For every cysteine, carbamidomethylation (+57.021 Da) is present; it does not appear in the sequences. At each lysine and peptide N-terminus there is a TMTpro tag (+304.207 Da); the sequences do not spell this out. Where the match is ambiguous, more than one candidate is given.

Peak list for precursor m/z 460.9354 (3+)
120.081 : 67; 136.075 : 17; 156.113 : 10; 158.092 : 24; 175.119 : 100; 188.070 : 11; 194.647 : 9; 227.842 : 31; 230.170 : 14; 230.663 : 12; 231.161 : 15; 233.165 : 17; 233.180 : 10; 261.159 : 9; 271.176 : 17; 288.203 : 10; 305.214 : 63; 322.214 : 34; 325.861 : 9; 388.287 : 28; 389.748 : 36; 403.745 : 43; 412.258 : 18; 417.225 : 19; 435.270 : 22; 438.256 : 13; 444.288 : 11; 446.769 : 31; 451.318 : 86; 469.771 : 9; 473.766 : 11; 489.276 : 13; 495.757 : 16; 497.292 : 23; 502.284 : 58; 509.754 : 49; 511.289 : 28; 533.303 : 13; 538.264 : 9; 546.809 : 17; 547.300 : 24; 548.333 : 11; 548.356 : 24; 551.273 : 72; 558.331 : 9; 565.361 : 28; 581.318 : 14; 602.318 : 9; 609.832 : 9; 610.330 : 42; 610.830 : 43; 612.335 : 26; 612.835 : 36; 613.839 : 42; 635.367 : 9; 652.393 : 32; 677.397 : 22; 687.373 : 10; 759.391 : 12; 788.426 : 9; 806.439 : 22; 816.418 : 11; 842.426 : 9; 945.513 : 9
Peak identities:
175.119 y1+
288.203 y2+
435.270 y3+
548.356 y4+
677.397 y5+
806.439 y6+
417.225 b4++
473.766 b5++
547.300 b6++
158.092 y1-NH3+
271.176 y2-NH3+
788.426 y6-H2O+
945.513 y7-NH3+
558.331 b2-NH3+
687.373 b3-NH3+
816.418 b4-NH3+
120.081 immonium F
305.214 whole tag
Putative peptide: NREELFLR, probability 99%
Precursor error: -0.2 ppm
Matched intensity: 30%
Backbone bonds with an ion: 6 of 7
Species: Homo sapiens
Measured neutral mass: 1379.784 Da

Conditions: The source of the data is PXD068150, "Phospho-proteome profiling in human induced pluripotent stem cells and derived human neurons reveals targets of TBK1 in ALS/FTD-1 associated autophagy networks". Sample: Homo sapiens. Experimental condition: method: TMTpro 18-plex, Orbitrap HCD MS2. Digestion of the proteins employed trypsin. The fragments were produced by HCD.